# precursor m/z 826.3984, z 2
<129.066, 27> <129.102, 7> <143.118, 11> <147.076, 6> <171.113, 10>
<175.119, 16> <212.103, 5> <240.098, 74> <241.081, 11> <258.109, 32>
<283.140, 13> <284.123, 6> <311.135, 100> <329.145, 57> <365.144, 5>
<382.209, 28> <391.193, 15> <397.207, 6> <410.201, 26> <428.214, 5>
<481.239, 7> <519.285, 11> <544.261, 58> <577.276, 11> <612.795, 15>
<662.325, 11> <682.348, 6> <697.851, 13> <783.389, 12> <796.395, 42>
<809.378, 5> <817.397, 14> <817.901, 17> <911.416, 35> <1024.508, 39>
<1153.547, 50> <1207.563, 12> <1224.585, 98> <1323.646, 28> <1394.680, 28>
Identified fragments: 175.119 (y1) | 391.193 (y3) | 519.285 (y4) | 682.348 (y5) | 796.395 (y6) | 911.416 (y7) | 1024.508 (y8) | 1153.547 (y9) | 577.276 (y9^2) | 1224.585 (y10) | 612.795 (y10^2) | 1323.646 (y11) | 662.325 (y11^2) | 1394.680 (y12) | 697.851 (y12^2) | 258.109 (b2) | 329.145 (b3) | 428.214 (b4) | 1207.563 (y10-NH3) | 240.098 (b2-H2O) | 241.081 (b2-NH3) | 311.135 (b3-H2O) | 410.201 (b4-H2O) | 481.239 (b5-H2O) | 817.397 (precursor-H2O^2) | 143.118 (internal AV-CO) | 171.113 (internal AV) | 817.901 (precursor-H2O^2 M+1)
Interpretation: EQAVAEIDNYKSER (confidence 99%)
Elemental formula: C69H110N20O27; Calculated mass: 1650.7849 Da; Share of listed intensity explained: 82%; Organism: Nematostella vectensis; Measured neutral mass: 1650.782 Da

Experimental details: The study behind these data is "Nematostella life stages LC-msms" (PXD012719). The sample comes from Nematostella vectensis. The enzyme used for digestion was trypsin. Instrument = Q Exactive; fragmentation = HCD.